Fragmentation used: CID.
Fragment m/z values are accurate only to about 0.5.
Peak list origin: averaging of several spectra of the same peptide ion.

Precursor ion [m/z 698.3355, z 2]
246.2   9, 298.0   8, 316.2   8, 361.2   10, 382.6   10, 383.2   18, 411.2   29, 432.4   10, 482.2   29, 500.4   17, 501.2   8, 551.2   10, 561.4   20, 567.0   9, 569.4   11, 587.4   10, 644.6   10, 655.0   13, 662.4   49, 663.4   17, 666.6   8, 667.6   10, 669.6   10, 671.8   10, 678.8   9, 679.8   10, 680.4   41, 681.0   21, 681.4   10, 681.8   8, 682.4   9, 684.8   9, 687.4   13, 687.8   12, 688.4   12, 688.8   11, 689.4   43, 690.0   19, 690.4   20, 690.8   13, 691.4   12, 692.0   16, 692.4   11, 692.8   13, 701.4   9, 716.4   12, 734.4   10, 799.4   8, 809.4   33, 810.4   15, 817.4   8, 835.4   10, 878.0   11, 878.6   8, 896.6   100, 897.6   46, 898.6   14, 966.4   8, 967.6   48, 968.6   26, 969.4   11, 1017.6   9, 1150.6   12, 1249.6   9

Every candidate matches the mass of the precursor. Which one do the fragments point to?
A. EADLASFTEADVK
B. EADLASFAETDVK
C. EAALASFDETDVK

A, that is, EADLASFTEADVK. b and y ions that find a matching peak: 15 for A, 12 for B and 5 for C.

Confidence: 99%
Explained peaks: y2 246.2 | b3 316.2 | y3 361.2 | b4-H2O 411.2 | y4 432.4 | b5 500.4 | y5 561.4 | b6-H2O 569.4 | b6 587.4 | y6 662.4 | y6 isotope 663.4 | prec-H2O++ 689.4 | b7-H2O 716.4 | b7 734.4 | y7 809.4 | y7 isotope 810.4 | b8-H2O 817.4 | b8 835.4 | y8-H2O 878.6 | y8 896.6 | y8 isotope 897.6 | y9 967.6 | y9 isotope 968.6 | b10-H2O 1017.6 | b11 1150.6 | b12 1249.6